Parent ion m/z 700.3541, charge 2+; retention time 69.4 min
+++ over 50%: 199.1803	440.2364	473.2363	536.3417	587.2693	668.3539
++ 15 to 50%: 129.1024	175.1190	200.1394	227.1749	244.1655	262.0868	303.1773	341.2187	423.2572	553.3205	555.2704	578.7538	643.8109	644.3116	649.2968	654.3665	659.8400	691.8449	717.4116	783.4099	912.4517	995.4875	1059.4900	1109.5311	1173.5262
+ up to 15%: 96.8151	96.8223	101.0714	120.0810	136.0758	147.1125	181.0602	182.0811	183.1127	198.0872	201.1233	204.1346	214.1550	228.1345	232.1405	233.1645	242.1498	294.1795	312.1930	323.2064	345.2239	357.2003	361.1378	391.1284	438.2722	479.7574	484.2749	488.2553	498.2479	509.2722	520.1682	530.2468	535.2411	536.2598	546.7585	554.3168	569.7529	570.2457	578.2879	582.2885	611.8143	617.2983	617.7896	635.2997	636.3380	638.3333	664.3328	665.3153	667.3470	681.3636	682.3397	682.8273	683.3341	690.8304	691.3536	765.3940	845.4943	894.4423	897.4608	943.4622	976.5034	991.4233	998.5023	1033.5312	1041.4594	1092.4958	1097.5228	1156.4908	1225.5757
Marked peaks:
175.1190,y1 +R
303.1773,y2 +Q
440.2364,y3 +H
553.3205,y4 +L
654.3665,y5 +T
783.4099,y6 +E
912.4517,y7 +E
1059.4900,y8 +M[Oxidation]
530.2468,y8 2+
1173.5262,y9 +N
587.2693,y9 2+
643.8109,y10 2+ +L
227.1749,b2 +LL
341.2187,b3 +N
488.2553,b4 +M[Oxidation]
617.2983,b5 +E
1097.5228,b9
1225.5757,b10 +Q
765.3940,y6-H2O
894.4423,y7-H2O
995.4875,y8-CH4SO
498.2479,y8-CH4SO 2+
1109.5311,y9-CH4SO
555.2704,y9-CH4SO 2+
578.7538,y9-NH3 2+
611.8143,y10-CH4SO 2+
635.2997,y10-NH3 2+
323.2064,b3-H2O
682.3397,b6-CH4SO
1033.5312,b9-CH4SO
199.1803,a2
668.3539,p-CH4SO 2+
691.3536,p-H2O 2+
691.8449,p-NH3 2+
200.1394,int(LN-CO)
228.1345,int(LN)
262.0868,int(NM[Oxidation])
391.1284,int(NM[Oxidation]E)
520.1682,int(NM[Oxidation]EE)
101.0714,Q immonium
644.3116,y10 2+ 13C
Proposed peptide: LLNM[Oxidation]EETLHQR
ID confidence: 99%
Modified residues: oxidation on M4
Chemical formula: C58H98N18O20S
Monoisotopic mass: 1398.6925 Da
Share of listed intensity explained: 65%
Bond coverage: 10 of 10
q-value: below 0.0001
Neutral mass: 1398.694 Da

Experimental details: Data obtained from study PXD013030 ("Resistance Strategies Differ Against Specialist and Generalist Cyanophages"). Sample conditions: organism: Synechococcus; treatment: uninfected. Proteolysis: trypsin. Run on Q Exactive, fragmented with HCD.